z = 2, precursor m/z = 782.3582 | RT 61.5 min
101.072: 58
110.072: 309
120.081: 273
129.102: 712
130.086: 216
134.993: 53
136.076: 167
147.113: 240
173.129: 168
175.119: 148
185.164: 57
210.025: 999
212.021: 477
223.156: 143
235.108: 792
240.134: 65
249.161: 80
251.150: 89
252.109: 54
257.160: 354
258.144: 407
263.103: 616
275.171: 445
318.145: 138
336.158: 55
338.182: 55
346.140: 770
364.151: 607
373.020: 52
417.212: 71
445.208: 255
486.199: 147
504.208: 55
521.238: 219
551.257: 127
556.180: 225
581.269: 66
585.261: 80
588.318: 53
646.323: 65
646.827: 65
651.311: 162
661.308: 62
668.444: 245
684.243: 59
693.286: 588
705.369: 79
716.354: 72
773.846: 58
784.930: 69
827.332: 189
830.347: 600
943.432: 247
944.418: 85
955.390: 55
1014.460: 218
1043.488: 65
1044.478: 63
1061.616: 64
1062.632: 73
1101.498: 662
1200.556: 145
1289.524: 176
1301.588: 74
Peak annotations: 147.113 (y1); 275.171 (y2); 521.238 (y4); 693.286 (y6); 830.347 (y7); 943.432 (y8); 1014.460 (y9); 1101.498 (y10); 551.257 (y10(2+)); 1200.556 (y11); 651.311 (y12(2+)); 263.103 (b2); 364.151 (b3); 1043.488 (b10); 129.102 (y1-H2O); 130.086 (y1-NH3); 257.160 (y2-H2O); 258.144 (y2-NH3); 504.208 (y4-NH3); 346.140 (b3-H2O); 445.208 (b4-H2O); 716.354 (b7-H2O); 235.108 (a2); 336.158 (a3); 773.846 (parent-NH3(2+)); 223.156 (int. LH-CO); 251.150 (int. LH); 101.072 (imm(Q)); 110.072 (imm(H)); 120.081 (imm(F))
Peptide candidates:
  DFTVSALHGDMDQK	99%
Modifications: none
Formula: C66H102N18O24S
Theoretical neutral mass: 1562.7035 Da
Cleavages seen: 10 of 13
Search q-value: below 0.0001
Protein: Eukaryotic initiation factor 4A-II (EIF4A2, Q14240)
Location: 297-310
Taxon: Homo sapiens
Order not fixed by the main ion series: D1-F2, G9-D10, M11-D12

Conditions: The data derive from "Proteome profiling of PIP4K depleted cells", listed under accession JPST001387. The sample analysed here came from Homo sapiens. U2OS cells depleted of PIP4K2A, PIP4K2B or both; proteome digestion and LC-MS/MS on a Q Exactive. Proteolysis: trypsin. Acquisition instrument: Q Exactive.